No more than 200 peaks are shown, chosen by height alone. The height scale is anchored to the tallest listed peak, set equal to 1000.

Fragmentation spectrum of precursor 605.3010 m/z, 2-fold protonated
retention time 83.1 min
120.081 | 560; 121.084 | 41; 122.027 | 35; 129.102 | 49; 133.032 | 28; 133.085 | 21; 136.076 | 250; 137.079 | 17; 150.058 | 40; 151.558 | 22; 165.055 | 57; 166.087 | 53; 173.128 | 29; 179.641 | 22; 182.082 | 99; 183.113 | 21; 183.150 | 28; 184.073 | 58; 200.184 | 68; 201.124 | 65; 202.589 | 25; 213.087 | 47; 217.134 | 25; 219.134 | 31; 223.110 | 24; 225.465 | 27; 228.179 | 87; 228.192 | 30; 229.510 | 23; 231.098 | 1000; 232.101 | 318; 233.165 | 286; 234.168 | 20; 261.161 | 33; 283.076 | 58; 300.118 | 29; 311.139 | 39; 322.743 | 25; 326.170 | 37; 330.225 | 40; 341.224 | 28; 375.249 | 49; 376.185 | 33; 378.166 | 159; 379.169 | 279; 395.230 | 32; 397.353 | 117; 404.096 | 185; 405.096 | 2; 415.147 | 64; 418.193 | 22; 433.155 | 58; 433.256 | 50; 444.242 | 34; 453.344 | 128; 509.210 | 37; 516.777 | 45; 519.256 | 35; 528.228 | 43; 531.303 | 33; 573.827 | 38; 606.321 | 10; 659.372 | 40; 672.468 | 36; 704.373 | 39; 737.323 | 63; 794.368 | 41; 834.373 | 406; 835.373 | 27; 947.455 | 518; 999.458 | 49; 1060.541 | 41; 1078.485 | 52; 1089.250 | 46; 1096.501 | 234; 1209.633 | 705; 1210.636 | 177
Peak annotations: 150.058 [y1] | 378.166 [y3] | 999.458 [y9] | 1096.501 [y10] | 326.170 [b3] | 704.373 [b7] | 947.455 [b9] | 1060.541 [b10] | 1078.485 [y10-H2O] | 183.150 [a2]
Likeliest peptide: LPDLGHAQDLM (0.99)
PTMs: none | Molecular formula: C52H84N14O17S | Monoisotopic mass: 1208.5860 Da | Precursor error: +1.2 ppm | Share of listed intensity explained: 16% | Source protein: Catenin beta-1 (CTNNB1, P35222) | Residues: 753-763 | Organism: Homo sapiens | Order not fixed by the main ion series: L4-A7

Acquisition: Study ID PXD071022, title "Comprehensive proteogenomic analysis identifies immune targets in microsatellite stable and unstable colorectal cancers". The material is from Homo sapiens. The sample: material: primary tumor tissue (large intestine); clinical group: colorectal adenocarcinoma; extract: HLA class I peptides (W6/32 immunoprecipitation). Was there a digestion step? No, the peptides were measured without protease treatment. Instrument = Orbitrap Ascend.